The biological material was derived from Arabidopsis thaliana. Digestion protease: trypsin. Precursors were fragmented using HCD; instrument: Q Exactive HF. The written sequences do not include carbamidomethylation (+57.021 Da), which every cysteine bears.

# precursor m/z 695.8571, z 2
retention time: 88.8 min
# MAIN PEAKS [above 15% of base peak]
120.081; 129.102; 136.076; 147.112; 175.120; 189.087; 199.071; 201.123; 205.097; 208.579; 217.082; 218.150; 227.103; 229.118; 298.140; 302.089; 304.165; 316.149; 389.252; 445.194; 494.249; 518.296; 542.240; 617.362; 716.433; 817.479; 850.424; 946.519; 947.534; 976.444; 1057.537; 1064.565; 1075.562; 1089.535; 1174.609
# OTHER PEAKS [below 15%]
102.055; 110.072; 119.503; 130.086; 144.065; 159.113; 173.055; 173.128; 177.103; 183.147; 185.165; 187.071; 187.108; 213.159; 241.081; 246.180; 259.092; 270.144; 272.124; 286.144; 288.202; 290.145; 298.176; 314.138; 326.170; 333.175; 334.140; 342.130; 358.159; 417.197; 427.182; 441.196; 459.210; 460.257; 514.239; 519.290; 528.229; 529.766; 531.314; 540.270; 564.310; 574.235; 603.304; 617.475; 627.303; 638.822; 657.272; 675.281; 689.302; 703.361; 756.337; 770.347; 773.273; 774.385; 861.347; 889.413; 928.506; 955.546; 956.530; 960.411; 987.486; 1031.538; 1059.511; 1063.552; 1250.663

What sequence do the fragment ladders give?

Precursor m/z 695.8571, charge 2+, neutral mass 1389.700 Da.

From the C-terminus, the y series, with water plus one proton (19.018) as its origin:
y1 175.120: +156.102 = R
y2 288.202: +113.082 = L/I
y3 389.252: +101.050 = T
y4 518.296: +129.044 = E
y5 617.362: +99.066 = V
y6 716.433: +99.071 = V
y7 817.479: +101.046 = T
y8 946.519: +129.040 = E
y9 1075.562: +129.043 = E
Last y ion to whole peptide (MH+): 315.14 = residues not identified by this step

The b series goes from the N-terminus, and its starting value is a proton (1.007):
b2 217.082: +216.075 = a gap, perhaps D + T, or E + S
b3 316.149: +99.067 = V
b4 445.194: +129.045 = E
b5 574.235: +129.041 = E
b6 675.281: +101.046 = T

These steps get as far as [216.075 Da]VEETVVETLR, leaving the gaps open. Mass does not tell L from I, so L stands for either.

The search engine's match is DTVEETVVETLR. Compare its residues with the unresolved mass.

216.075: DT, 216.075 by calculation
Calculated mass 1389.699 Da; observed 1389.700 Da.

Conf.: confident, 99%
Marked peaks: 1075.562: y(9), 817.479: y(7), 617.362: y(5), 298.140: b(3)-H2O, 946.519: y(8), 716.433: y(6), 518.296: y(4), 217.082: b(2), 199.071: b(2)-H2O, 229.118: int. VE, 445.194: b(4), 201.123: int. TV, 389.252: y(3), 316.149: b(3), 189.087: a(2), 175.120: y(1), 1057.537: y(9)-H2O, 259.092: int. EE, 358.159: int. VEE, 173.128: int. TV-CO, 928.506: y(8)-H2O, 529.766: y(9)-NH3++, 459.210: int. TVEE, 657.272: b(6)-H2O, 102.055: E immonium, 288.202: y(2), 574.235: b(5), 756.337: b(7)-H2O, 427.182: b(4)-H2O, 241.081: int. EE-H2O, 417.197: a(4), 675.281: b(6)
Another precursor seems to contribute: DAFAHFGDVVDAK (2+), giving 147.112: y(1), 187.071: b(2), 218.150: y(2), 333.175: y(3), 334.140: b(3), 531.314: y(5), 542.240: b(5), 689.302: b(6), 703.361: y(7), 861.347: b(8), 987.486: y(9)